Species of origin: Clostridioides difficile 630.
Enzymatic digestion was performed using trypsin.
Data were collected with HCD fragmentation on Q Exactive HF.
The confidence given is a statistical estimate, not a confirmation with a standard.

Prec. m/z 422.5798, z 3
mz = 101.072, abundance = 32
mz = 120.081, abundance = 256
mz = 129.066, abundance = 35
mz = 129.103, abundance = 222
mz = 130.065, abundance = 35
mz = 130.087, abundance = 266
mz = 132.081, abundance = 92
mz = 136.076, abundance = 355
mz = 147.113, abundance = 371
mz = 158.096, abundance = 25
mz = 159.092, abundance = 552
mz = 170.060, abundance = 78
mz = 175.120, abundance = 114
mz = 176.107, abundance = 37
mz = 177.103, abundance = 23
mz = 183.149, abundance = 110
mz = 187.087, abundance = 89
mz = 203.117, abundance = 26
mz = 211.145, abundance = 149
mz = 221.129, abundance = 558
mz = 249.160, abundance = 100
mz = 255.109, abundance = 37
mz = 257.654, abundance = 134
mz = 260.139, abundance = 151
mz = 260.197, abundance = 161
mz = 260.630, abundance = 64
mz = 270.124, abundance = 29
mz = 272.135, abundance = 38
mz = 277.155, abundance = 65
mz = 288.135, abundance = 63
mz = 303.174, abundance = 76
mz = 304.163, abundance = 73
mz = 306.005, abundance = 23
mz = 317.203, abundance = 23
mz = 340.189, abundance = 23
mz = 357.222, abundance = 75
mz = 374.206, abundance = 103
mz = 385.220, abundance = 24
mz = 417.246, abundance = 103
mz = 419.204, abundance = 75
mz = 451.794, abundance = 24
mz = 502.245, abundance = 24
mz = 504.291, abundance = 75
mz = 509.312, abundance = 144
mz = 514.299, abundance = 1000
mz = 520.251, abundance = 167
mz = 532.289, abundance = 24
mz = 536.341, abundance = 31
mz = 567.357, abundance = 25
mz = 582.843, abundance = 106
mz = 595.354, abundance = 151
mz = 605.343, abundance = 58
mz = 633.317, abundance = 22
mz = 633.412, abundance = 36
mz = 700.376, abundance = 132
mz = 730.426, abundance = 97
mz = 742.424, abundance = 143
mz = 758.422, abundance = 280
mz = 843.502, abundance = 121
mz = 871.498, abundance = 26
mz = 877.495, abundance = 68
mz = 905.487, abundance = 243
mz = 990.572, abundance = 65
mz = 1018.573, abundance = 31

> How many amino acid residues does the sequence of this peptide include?
Its length is 10 residues.

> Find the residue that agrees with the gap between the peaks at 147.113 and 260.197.
With a residue mass of 113.084, leucine or isoleucine (L/I) matches the gap of 113.084.

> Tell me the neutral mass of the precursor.
From (m/z − 1.00728) × 3 we get 1264.718 Da.

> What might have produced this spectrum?
* TFDRIPLYIK (very strong, 99%)

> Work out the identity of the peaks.
y1 (147.113), y2 (260.197), y4 (536.341), y5²⁺ (317.203), y7²⁺ (451.794), y8²⁺ (509.312), y9²⁺ (582.843), b4 (520.251), b4²⁺ (260.630), y1-H2O (129.103), y1-NH3 (130.087), b4-H2O (502.245), a2 (221.129), int PLY (374.206), int DRI (385.220), int FDR (419.204), int FDRI (532.289), Imm-F (120.081), Imm-Y (136.076)

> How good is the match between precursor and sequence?
From the calculated m/z, 422.5799, an error of -0.3 ppm follows.

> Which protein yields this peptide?
1,4-alpha-glucan branching enzyme (glgB, Q182L3), residues 125 to 134.

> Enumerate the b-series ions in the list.
b4.

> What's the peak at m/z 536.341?
The m/z 536.341 peak is y4, meaning the last 4 residues (LYIK), charge 1+.